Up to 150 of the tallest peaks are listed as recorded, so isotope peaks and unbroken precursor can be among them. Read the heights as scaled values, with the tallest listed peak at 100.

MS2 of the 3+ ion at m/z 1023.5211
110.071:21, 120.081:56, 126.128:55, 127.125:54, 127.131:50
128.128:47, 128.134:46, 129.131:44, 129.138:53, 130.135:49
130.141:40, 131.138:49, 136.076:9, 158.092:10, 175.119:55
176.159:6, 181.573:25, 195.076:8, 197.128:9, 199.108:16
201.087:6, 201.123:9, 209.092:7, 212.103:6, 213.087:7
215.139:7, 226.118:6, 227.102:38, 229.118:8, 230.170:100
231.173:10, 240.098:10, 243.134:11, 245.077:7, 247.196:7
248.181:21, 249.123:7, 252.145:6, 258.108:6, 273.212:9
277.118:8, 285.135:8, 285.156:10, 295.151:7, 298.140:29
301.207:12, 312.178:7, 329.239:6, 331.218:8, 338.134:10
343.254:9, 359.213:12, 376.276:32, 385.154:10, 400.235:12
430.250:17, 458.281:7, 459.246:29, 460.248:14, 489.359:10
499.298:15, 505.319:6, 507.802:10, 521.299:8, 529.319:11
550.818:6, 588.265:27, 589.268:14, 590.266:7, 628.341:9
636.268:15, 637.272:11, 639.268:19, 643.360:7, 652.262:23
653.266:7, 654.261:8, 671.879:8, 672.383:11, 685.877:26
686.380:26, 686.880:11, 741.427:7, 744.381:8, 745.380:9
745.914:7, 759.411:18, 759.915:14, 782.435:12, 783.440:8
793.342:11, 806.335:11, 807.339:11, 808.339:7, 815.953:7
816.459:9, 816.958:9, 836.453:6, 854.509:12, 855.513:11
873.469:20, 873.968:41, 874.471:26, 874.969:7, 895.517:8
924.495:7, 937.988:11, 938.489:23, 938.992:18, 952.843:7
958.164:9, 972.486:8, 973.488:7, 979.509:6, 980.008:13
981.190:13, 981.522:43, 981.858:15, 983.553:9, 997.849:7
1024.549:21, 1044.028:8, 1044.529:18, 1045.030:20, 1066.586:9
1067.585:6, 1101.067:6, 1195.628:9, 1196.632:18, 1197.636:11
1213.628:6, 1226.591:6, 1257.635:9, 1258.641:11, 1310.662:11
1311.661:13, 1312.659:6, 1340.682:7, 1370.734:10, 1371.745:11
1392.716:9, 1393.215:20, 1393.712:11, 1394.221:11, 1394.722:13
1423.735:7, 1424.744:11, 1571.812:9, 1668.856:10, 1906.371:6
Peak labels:
- 230.170: cleaved tag
- 120.081: immonium F
- 126.128: reporter
- 175.119: y1
- 127.125: reporter
- 129.138: reporter
- 127.131: reporter
- 131.138: reporter
- 130.135: reporter
- 128.128: reporter
- 128.134: reporter
- 129.131: reporter
- 873.968: b13++ M+1
- 130.141: reporter
- 874.471: b13++ M+2
- 686.380: b10++ M+1
- 685.877: b10++
- 938.489: b14++ M+1
- 873.469: b13++
- 938.992: b14++ M+2
- 759.411: b11++
- 430.250: b2
- 499.298: y4-CH4SO
- 759.915: b11++ M+1
- 301.207: b1
- 400.235: b5++
- 854.509: y7-CH4SO
- 782.435: b5-NH3
- 855.513: y7-CH4SO M+1
- 937.988: b14++
- 686.880: b10++ M+2
- 529.319: b3
- 231.173: cleaved tag M+1
- 158.092: y1-NH3
- 273.212: a1
- 816.958: b12++ M+2
- 628.341: y5-CH4SO
- 983.553: y8-CH4SO
- 816.459: b12++ M+1
- 783.440: b5-NH3 M+1
- 895.517: b6-NH3
- 521.299: b7++
- 643.360: b4
- 741.427: y6-CH4SO
- 874.969: b13++ M+3
- 815.953: b12++
Interpretation: [+229.1629]-AEVNRIESLEFLDEM[+15.9949]ELLEQLM[+15.9949]R - 99%
Modified residues: a TMT 6/10/11-plex tag on the N-terminus, oxidation on M15 and oxidation on M22 | Formula: C129[13C]4H219N32[15N]O45S2 | Mass error: +0.2 ppm | Bond coverage: 12 of 22 | Precursor neutral mass: 3067.541 Da | Order taken from the database: I6-E7, S8-E10, M15-M22
Probably co-isolated: [+229.1629]-M[+15.9949]C[+57.0215]DPGM[+15.9949]TAFEPEALGNLVEGLDFHR [z=3] - y2 312.178, y3 459.246, b3 652.262, y6 744.381, b5 806.335, y8 972.486

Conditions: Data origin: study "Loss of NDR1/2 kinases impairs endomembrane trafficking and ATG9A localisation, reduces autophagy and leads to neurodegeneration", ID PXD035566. The biological source of the sample is Mus musculus. The protease here was trypsin. Which instrument and fragmentation? Orbitrap Eclipse and HCD.